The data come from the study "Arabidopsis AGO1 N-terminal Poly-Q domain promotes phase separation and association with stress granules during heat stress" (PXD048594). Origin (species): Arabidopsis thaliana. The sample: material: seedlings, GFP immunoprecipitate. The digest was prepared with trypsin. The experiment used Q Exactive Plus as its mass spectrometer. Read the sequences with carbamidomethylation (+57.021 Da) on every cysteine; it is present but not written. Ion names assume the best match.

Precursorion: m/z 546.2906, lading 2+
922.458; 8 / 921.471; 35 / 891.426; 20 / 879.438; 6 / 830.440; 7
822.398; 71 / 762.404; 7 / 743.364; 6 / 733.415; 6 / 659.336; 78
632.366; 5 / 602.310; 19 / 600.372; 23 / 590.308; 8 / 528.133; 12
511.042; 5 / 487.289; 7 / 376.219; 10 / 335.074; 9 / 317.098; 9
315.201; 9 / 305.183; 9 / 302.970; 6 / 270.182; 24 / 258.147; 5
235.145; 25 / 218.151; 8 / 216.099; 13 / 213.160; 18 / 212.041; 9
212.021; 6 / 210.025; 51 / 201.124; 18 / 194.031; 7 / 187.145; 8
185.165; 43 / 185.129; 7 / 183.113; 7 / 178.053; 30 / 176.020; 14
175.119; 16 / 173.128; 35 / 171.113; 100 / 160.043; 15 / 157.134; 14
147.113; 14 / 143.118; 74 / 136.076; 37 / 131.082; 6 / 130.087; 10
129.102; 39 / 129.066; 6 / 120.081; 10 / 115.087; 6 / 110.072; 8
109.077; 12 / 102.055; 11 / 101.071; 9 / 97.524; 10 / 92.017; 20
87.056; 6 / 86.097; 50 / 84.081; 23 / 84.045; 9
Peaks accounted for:
147.113 → y1 +K
218.151 → y2 +A
305.183 → y3 +S
376.219 → y4 +A
602.310 → y6 +PE
659.336 → y7 +G
822.398 → y8 +Y
921.471 → y9 +V
171.113 → b2 +AV
270.182 → b3 +V
129.102 → y1-H2O
130.087 → y1-NH3
201.124 → y2-NH3
143.118 → a2
84.045 → immonium E-H2O
84.081 → immonium K-NH3
102.055 → immonium E
136.076 → immonium Y
Call: AVVYGPEASAK (99%)
Monoisotopic mass: 1090.5659 Da
Mass error: +0.7 ppm
Intensity explained: 49%
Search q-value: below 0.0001
Precursor neutral mass: 1090.567 Da
Order taken from the database: A1-V2, P6-E7